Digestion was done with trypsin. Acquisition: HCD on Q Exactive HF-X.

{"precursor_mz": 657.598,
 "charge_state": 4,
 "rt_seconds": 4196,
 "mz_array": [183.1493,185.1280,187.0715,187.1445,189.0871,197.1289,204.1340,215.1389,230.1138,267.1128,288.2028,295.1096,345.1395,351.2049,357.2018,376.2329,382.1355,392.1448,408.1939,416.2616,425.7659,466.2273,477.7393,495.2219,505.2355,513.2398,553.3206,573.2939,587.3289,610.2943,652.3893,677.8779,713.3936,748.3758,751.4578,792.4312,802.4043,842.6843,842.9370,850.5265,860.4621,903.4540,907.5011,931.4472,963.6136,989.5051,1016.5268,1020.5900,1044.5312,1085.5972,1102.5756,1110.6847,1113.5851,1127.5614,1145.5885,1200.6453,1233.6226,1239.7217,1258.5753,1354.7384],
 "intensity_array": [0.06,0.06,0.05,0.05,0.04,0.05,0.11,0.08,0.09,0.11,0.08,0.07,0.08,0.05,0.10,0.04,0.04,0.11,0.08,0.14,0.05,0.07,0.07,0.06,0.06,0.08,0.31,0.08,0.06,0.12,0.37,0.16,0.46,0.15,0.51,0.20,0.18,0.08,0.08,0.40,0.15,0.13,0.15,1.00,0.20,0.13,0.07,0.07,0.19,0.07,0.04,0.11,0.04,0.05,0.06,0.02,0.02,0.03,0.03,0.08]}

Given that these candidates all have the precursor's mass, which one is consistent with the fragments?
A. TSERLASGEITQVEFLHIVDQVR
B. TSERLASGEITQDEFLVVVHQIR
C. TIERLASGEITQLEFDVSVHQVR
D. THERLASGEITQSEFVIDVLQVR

B, TSERLASGEITQDEFLVVVHQIR.

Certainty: very strong
Annotation: y(2) 288.20, y(3) 416.26, y(4) 553.32, y(5) 652.39, y(6) 751.46, y(6) 2+ 376.23, y(7) 850.53, y(7) 2+ 425.77, y(8) 963.61, y(9) 1110.68, y(10) 1239.72, y(11) 1354.74, y(11) 2+ 677.88, y(13) 2+ 792.43, b(2) 189.09, b(8) 802.40, b(9) 931.45, b(9) 2+ 466.23, b(10) 1044.53, b(11) 1145.59, b(11) 2+ 573.29, b(11)-H2O 1127.56, a(9) 903.45, LA internal 185.13, GE internal 187.07, IT-CO internal 187.14, IT-H2O internal 197.13, IT internal 215.14, TQ internal 230.11, TQD internal 345.14, DEF internal 392.14